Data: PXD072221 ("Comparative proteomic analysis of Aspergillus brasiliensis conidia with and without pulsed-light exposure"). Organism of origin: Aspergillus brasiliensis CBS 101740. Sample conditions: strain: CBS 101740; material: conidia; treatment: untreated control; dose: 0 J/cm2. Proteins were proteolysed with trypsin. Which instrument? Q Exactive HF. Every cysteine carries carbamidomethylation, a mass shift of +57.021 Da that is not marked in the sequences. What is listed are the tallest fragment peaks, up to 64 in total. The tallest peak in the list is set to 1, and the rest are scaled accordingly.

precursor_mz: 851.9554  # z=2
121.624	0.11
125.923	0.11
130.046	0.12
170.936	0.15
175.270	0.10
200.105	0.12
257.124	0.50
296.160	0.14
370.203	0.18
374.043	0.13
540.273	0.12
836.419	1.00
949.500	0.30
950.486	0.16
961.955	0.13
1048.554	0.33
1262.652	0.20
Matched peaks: 836.419 -> y8; 257.124 -> b3; 1048.554 -> y10; 949.500 -> y9; 1262.652 -> y12; 370.203 -> b4; 540.273 -> y4
Top candidate: GAQLADVVLPGAAYTEK (0.90)
Modifications: none | Chemical formula: C76H123N19O25 | Error: +1.5 ppm | Intensity explained: 67% | Cleavages seen: 7 of 16 | Source protein: NADH-ubiquinone oxidoreductase 78 kDa subunit, mitochondrial (ASPBRDRAFT_131030, A0A1L9UC52) | Measured neutral mass: 1701.896 Da | Order not shown by the fragments: G1-Q3, D6-V7, P10-A13, Y14-K17